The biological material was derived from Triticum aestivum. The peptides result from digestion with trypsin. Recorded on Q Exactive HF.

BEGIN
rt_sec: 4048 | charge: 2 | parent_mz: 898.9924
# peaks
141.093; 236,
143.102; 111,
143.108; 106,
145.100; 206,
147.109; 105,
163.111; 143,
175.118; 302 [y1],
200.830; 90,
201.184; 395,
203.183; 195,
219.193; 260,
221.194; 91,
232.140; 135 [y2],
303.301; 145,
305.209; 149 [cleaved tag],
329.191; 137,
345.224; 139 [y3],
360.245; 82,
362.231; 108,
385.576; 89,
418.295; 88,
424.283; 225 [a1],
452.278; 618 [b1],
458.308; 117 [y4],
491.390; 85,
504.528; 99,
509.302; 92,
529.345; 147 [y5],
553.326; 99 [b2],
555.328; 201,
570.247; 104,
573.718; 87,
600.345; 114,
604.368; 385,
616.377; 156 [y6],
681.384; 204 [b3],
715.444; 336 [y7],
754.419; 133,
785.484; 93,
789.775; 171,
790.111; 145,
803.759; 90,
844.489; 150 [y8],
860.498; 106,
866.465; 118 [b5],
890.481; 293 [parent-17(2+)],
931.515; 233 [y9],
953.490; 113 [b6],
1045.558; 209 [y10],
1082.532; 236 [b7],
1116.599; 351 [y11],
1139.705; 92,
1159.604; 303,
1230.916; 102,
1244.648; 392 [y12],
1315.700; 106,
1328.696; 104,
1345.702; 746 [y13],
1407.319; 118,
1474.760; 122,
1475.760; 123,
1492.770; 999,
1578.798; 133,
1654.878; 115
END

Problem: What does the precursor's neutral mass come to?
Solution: The m/z less the proton mass (1.00728), all multiplied by 2, is 1795.970 Da.

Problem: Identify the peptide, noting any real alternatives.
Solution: (itraq8)-FTQANSEVSALLGR (prob. 99%)

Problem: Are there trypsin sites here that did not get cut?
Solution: No site was missed.

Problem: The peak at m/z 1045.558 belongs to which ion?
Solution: That's y10 at m/z 1045.558, in other words the last 10 residues (NSEVSALLGR), charge 1+.

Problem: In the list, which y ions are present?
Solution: y1, y2, y3, y4, y5, y6, y7, y8, y9, y10, y11, y12 and y13.